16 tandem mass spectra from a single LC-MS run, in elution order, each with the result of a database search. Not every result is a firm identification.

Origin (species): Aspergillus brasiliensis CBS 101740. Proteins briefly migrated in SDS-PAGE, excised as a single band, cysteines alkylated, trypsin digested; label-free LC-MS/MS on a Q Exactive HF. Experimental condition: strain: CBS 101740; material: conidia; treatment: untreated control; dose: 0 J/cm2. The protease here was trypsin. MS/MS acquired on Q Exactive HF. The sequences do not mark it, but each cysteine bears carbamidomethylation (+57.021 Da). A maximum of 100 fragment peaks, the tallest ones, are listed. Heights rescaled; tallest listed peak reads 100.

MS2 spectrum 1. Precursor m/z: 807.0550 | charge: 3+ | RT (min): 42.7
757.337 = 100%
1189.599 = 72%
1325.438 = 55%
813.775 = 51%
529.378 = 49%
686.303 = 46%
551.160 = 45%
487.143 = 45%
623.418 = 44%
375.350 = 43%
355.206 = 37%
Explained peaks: 529.378 y4+; 1189.599 y10+; 686.303 b6+; 757.337 b7+ +A
First choice: TRSPDEAPM[Oxidation]EVDDDVTDLKLR at M+1, 60%

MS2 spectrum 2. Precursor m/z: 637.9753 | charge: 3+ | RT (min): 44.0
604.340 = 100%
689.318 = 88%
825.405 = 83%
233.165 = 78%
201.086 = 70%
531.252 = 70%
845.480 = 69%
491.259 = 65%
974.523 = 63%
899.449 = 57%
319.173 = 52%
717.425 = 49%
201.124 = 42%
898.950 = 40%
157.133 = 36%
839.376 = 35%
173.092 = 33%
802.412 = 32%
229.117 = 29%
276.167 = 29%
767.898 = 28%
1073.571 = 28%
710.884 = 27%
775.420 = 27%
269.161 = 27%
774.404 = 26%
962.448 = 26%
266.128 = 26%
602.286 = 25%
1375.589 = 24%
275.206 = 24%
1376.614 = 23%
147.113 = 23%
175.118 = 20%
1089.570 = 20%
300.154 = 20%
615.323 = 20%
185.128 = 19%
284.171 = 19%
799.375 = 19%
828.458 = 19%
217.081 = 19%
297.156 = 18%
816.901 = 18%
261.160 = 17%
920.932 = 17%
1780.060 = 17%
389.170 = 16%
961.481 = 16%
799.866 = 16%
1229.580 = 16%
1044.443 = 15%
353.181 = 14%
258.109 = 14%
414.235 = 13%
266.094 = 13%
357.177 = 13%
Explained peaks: 175.118 y1+ +R; 319.173 y3+ +SG; 531.252 y5+ +PD; 266.128 y5++; 602.286 y6+ +A; 689.318 y7+ +S; 802.412 y8+ +I; 962.448 b9+
First choice: DSTNKSDTLFISAPDSGR at M+1, 90%
PTMs: none; Chemical formula: C79H127N23O32; Intensity explained: 18%

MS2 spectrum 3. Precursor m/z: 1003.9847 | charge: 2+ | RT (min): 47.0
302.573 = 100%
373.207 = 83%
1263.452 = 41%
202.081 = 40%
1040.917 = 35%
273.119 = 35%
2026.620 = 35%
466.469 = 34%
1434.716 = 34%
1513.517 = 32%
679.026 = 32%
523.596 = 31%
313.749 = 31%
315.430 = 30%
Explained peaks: 373.207 y3+ +PEK; 1434.716 y12+; 202.081 b2+ +SN; 273.119 b3+ +A
First choice: SNASPDVQCVYTTPIPEK at M+1, 60%

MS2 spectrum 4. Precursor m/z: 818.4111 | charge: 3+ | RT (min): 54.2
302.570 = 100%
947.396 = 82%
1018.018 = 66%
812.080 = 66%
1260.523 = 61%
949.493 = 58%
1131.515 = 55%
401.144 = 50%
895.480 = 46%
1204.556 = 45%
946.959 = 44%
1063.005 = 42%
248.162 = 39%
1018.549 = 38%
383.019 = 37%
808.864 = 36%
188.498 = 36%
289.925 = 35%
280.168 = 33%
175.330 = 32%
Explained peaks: 248.162 y2+ +TK; 949.493 y9+; 895.480 y17++; 1018.018 y20++ +SGT; 401.144 b4-NH3+; 1131.515 b12-NH3+; 812.080 p-H2O+++
First choice: QAAM[Oxidation]SGTAITAEQVKDIVDTSATK at M+1, 55%

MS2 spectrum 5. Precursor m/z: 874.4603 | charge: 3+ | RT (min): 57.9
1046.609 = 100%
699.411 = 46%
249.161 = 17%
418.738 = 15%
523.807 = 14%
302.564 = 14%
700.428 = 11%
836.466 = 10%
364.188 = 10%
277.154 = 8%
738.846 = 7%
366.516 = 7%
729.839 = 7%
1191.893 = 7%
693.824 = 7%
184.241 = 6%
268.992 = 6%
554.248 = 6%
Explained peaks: no ion series assigned
First choice: unknown

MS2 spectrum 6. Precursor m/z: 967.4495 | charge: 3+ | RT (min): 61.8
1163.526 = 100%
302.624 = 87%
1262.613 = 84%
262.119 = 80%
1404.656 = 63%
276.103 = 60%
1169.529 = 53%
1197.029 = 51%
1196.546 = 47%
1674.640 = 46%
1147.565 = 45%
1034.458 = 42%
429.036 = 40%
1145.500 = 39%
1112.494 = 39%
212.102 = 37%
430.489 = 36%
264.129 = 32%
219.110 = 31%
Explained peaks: 1163.526 y9+; 1262.613 y10+ +V; 1404.656 y12+ +AA; 1196.546 y21++; 262.119 b3+ +GFG
First choice: GFGFVNFSTHDSAQAAVEEMNDKEIR at M+1, 60%

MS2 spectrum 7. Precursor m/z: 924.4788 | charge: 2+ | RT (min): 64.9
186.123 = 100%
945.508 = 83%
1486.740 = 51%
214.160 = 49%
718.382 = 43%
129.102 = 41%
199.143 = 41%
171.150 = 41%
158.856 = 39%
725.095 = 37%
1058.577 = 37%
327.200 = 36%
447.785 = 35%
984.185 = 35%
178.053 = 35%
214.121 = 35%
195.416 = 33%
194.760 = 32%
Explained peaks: 718.382 y7+; 945.508 y9+ +NL; 1058.577 y10+ +L; 1486.740 y15+; 214.121 b2+ +NV; 186.123 a2+
First choice: NVFGGAENLNLNASLGTR at M+1, 90%
PTMs: none; Chemical formula: C78H127N25O27; Intensity explained: 43%

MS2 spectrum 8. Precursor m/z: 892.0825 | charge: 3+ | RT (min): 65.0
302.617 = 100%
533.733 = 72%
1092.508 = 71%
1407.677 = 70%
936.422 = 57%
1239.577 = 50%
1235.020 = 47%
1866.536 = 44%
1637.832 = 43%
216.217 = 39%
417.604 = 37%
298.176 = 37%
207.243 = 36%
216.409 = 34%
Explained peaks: 936.422 y8+; 1092.508 y10+ +GV; 1239.577 y11+ +F; 1407.677 y13+ +PA; 533.733 b9++; 298.176 internal-VTP
First choice: SDFHHALEEVTPAFGVSEEELSSR at M+1, 60%

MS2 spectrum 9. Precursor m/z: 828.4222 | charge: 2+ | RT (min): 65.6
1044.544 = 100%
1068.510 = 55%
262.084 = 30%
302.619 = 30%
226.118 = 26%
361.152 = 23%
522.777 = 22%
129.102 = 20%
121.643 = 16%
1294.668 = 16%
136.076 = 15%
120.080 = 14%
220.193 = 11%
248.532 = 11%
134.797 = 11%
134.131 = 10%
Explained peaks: 1068.510 y9+; 1294.668 y11+ +LL; 262.084 b2+ +NM[Oxidation]; 361.152 b3+ +V; 120.080 immonium F; 136.076 immonium Y
First choice: NM[Oxidation]VLLPDNAFYVSR at M+1, 60%

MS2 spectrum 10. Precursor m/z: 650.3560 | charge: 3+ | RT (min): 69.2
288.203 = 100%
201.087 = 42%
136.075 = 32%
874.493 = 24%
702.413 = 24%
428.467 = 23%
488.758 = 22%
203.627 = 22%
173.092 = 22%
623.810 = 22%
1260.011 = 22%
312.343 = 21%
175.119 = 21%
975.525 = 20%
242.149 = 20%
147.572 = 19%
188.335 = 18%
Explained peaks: 175.119 y1+ +R; 288.203 y2+ +I; 702.413 y6+; 874.493 y8+ +TA; 201.087 b2+ +AE; 173.092 a2+; 242.149 internal-AGL
First choice: AEAGLAVSTATTTASLVDIR at M+2, 90%
PTMs: none; Chemical formula: C82H143N23O31; Intensity explained: 53%

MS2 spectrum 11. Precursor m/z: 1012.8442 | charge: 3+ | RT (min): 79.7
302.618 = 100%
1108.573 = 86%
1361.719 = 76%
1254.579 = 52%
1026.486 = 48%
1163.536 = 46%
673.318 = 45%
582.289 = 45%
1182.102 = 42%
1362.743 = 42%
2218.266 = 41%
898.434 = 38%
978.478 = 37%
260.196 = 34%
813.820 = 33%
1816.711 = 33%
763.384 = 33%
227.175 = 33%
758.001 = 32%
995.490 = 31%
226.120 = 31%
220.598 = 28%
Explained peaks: 260.196 y2+ +LK; 1182.102 y21++; 673.318 b6+; 898.434 b8+ +PQ; 1026.486 b9+ +Q; 978.478 y9-NH3+; 226.120 internal-PQ; 582.289 internal-PQQID
First choice: LPAEFDPQQIDWAYGPVIQSGGKYDLK at M+1, 60%

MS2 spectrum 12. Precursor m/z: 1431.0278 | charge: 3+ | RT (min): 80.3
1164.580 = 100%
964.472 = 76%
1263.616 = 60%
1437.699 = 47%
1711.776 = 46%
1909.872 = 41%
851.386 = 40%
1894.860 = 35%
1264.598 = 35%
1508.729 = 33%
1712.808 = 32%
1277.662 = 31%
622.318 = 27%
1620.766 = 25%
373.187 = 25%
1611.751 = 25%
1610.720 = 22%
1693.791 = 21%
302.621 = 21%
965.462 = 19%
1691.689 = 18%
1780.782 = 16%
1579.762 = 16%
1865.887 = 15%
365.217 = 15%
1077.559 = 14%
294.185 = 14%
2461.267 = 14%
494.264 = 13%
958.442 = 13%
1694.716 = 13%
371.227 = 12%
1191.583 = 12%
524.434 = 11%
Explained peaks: 294.185 y2+ +FK; 365.217 y3+ +A; 494.264 y4+ +E; 622.318 y5+ +Q; 851.386 y7+ +ND; 964.472 y8+ +L; 1077.559 y9+ +I; 1164.580 y10+ +S; 1277.662 y11+ +I; 1437.699 y12+ +C; 1508.729 y13+ +A; 1579.762 y14+ +A; 1693.791 y15+ +N; 1894.860 y17+ +NS; 371.227 b4+; 1263.616 b11+; 1711.776 b15+; 1909.872 b17+ +PT; 1611.751 y29-NH3++; 373.187 internal-PQF
First choice: LSVAQDYSWGRPSYTPTPQFINSNAACISILNDQEAFK at M+2, 55%; LSVAQDYSWGRPSYTPTPQFINSN[Deamidated]AACISILNDQEAFK at M+1, 25%
Either deamidation, or the instrument picked a heavier isotope.

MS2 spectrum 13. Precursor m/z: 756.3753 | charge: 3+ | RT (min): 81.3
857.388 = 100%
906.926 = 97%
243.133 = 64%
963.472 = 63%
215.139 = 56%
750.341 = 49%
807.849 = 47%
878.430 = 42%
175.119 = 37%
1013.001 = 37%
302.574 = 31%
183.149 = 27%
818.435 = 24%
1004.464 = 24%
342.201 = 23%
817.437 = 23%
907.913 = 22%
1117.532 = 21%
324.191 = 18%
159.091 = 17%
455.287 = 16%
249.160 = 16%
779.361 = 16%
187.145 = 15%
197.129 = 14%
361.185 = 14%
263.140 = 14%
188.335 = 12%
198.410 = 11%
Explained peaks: 175.119 y1+ +R; 750.341 y14++; 807.849 y15++ +D; 857.388 y16++ +V; 906.926 y17++ +V; 963.472 y18++ +L; 1013.001 y19++ +V; 243.133 b2+ +EL; 342.201 b3+ +V; 455.287 b4+ +L; 324.191 b3-H2O+; 215.139 a2+
First choice: ELVLVVDGVDEASCGETALLR with a sodium ion in place of a proton (+21.982 Da); the site is not settled, 40%

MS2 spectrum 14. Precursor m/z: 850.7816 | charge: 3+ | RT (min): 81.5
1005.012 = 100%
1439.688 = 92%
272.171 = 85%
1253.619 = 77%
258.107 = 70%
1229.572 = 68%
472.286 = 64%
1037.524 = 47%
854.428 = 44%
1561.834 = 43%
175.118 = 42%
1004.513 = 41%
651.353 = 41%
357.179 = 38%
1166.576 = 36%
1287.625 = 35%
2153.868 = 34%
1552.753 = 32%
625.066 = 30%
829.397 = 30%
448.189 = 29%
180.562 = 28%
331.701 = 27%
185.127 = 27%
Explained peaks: 175.118 y1+ +R; 272.171 y2+ +P; 651.353 y5+ +HLE; 1166.576 y9+; 1253.619 y10+ +S; 1439.688 y11+ +W; 1004.513 y17++; 185.127 b2+ +AL; 1005.012 y17++ isotope
First choice: ALQEVPTSGLLWSESIWHLEPR at M+2, 90%
PTMs: none; Chemical formula: C117H178N30O34; Intensity explained: 47%

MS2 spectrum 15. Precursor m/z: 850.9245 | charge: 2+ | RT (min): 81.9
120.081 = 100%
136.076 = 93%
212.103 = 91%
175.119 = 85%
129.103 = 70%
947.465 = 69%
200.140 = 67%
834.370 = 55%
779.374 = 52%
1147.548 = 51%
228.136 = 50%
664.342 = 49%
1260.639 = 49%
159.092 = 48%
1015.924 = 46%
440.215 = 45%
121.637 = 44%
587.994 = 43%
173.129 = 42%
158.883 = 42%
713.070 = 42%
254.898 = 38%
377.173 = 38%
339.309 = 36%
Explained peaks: 377.173 y3+ +DDK; 947.465 y9+; 1147.548 y11+ +EA; 1260.639 y12+ +L; 212.103 b2+ +NP; 440.215 b4+ +DL; 129.103 y1-H2O+; 664.342 b6-H2O+
First choice: NPDLLEAALDTAVDDK at M+1, 90%
PTMs: none; Chemical formula: C72H118N18O29; Intensity explained: 34%

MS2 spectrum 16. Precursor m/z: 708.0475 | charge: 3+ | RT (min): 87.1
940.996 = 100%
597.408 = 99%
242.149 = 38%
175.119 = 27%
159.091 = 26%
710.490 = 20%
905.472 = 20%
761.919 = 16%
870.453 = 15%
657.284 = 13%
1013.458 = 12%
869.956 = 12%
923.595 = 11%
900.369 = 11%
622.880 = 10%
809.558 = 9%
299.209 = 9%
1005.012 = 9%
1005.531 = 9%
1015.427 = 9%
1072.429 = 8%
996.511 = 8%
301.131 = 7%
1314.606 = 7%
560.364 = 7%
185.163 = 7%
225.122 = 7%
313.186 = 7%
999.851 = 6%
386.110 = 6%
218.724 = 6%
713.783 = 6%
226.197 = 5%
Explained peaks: 175.119 y1+ +R; 597.408 y5+; 299.209 y5++; 710.490 y6+ +I; 809.558 y7+ +V; 923.595 y8+ +N; 761.919 y12++; 869.956 y14++ +SE; 905.472 y15++ +A; 940.996 y16++ +A; 1005.012 y17++ +Q; 242.149 b2+ +LQ; 313.186 b3+ +A; 900.369 b8+; 1013.458 b9+ +I; 996.511 y17-NH3++; 225.122 b2-NH3+; 301.131 internal-WN; 159.091 immonium W; 870.453 y14++ isotope
First choice: LQAASEYDIWNVIPIVIR with a sodium ion in place of a proton (+21.982 Da); the site is not settled, 90%